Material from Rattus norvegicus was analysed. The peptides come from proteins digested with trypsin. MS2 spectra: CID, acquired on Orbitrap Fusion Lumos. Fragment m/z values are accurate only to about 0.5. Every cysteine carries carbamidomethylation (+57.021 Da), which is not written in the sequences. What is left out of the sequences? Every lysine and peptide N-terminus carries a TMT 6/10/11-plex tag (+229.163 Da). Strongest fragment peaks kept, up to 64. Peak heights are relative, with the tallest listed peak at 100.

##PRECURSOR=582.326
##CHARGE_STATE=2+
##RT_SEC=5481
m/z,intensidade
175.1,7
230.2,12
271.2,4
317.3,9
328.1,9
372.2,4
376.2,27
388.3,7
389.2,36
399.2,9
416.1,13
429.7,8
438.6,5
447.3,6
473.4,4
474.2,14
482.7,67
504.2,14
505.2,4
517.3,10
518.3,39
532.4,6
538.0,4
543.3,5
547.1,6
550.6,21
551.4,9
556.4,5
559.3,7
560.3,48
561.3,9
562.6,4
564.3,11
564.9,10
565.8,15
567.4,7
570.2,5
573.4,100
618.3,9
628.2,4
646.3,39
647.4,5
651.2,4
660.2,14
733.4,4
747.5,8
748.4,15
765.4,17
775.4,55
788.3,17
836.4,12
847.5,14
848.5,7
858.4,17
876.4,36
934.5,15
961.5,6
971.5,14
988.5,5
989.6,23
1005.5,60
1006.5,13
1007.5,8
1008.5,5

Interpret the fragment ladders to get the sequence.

Taking the precursor at m/z 582.326 with its charge of 2+, we get a neutral mass of 1162.637 Da.

y series from the C-terminal end, starting value H2O + H+ (19.018):
y1 175.1: +156.1 = R
y3 389.2: +214.1 = possibly D + V, or L/I + T (order not shown)
y4 518.3: +129.1 = E
y6 748.4: +230.1 = possibly D + D, or E + T, or M + V (order not shown)
y7 847.5: +99.1 = V
Last y ion to whole peptide (MH+): 316.1 = S with the terminal +229.16

From the N-terminus, the b series, with one proton (1.007) as its origin:
b1 317.3: +316.3 = S with the terminal +229.16
b3 517.3: +200.0 = possibly A + E, or L/I + S, or T + V (order not shown)
b4 646.3: +129.0 = E
b5 775.4: +129.1 = E
b6 876.4: +101.0 = T
b7 989.6: +113.2 = L/I
Delta (MH+ - H2O - last b): 156.0 = R

Given the precursor mass, the b ion at 517.3 and the y ion at 748.4 break bonds that are 101.0 apart: T

The peptide that matches is SVTEETLR, with a calculated mass of 1162.640 Da. The masses do not tell L from I, so that choice is not read from the ladders.

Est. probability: 99%
Identified fragments: p-H2O++ 573.4 | b5 775.4 | y4 518.3 | b4 646.3 | b6 876.4 | y3 389.2 | b7 989.6 | b6-H2O 858.4 | y6 748.4 | b7-H2O 971.5 | y7 847.5 | b3 517.3 | b1 317.3 | a4 618.3 | a5 747.5 | y1 175.1 | a2 388.3 | a7 961.5 | y3-NH3 372.2 | y2-NH3 271.2